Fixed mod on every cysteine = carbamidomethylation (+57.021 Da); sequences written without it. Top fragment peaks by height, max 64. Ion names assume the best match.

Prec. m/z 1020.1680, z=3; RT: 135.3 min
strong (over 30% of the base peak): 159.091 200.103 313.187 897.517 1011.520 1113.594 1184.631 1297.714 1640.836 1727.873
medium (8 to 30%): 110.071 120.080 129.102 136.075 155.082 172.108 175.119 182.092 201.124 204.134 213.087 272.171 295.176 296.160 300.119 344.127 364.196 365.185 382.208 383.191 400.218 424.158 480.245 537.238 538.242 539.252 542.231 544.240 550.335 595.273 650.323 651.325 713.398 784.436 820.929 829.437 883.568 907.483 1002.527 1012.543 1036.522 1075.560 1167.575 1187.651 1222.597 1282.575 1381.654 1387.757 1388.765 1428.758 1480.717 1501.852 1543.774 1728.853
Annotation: [(204.13, "y2"), (595.27, "y5"), (1282.58, "y11"), (1381.65, "y12"), (1480.72, "y13"), (129.10, "y1-18"), (120.08, "Imm-F"), (159.09, "Imm-W")]
Match: QDPPGIDLTNVEWLVVDESDKLFEDGK
P(correct): 60%
Also possible: anything else (40%)
Precursor neutral mass: 3057.482 Da

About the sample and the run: Taxon: Mus musculus. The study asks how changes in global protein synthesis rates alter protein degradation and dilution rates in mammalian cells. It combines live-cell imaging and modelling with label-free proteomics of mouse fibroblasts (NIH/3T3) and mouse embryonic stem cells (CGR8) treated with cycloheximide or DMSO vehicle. Protease for the digest: trypsin. Acquired on Orbitrap Exploris 480 with HCD.